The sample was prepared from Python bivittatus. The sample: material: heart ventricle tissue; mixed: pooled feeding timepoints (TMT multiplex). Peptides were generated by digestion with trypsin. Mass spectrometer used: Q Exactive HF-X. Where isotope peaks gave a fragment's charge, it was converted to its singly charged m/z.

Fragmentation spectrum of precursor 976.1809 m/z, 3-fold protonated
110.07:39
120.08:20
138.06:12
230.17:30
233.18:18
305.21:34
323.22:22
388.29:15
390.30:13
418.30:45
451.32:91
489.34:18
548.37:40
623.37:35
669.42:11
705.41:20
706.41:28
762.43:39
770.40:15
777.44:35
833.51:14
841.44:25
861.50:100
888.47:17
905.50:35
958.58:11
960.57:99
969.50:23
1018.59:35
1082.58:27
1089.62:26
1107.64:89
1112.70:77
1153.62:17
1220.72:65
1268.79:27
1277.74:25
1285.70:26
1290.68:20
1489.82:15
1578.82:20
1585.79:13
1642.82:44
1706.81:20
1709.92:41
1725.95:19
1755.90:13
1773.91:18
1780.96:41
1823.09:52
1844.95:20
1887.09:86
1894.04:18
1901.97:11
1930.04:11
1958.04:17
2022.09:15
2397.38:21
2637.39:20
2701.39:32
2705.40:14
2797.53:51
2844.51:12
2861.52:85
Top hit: [TMTpro]-LASEGVVFIGPDM[Oxidation]HAIQAM[Oxidation]GDK[TMTpro]
Reliability: confident, 99%
Elemental formula: C116[13C]14H210N28[15N]4O39S2
Error: -0.6 ppm
Explained intensity: 66%
Backbone bonds with an ion: 18 of 21
Protein: Propionyl-CoA carboxylase alpha chain, mitochondrial-like (LOC103048540, A0A9F2R0H1)
Residues: 175-196
Organism: Python bivittatus
Neutral mass: 2925.521 Da
Residues whose order the peaks leave open: S3-E4, P11-D12, G20-D21
Assignments: 861.50 is b6 | 960.57 is b7 | 451.32 is y1 | 1107.64 is b8 | 1220.72 is b9 | 418.30 is b1 | 1642.82 is y13-CH4SO | 1780.96 is b15-CH4SO | 1709.92 is b14-CH4SO | 548.37 is a3 | 110.07 is H immonium | 762.43 is b5 | 777.44 is y5-CH4SO | 1018.59 is y7-CH4SO | 905.50 is y6-CH4SO | 623.37 is y3 | 305.21 is cleaved tag | 706.41 is y4-CH4SO | 1082.58 is y7 | 1089.62 is b8-H2O | 841.44 is y5 | 1277.74 is b10 | 969.50 is y6 | 1844.95 is b15 | 1706.81 is y13 | 1290.68 is y9 | 120.08 is F immonium | 705.41 is b4 | 1773.91 is b14 | 489.34 is b2 | 1894.04 is b16-CH4SO | 1153.62 is y8 | 1958.04 is b16 | 1489.82 is b12 | 2022.09 is b17-CH4SO | 770.40 is y4 | 833.51 is a6 | 1585.79 is y12-CH4SO | 1755.90 is b14-H2O | 390.30 is a1 | 1930.04 is a16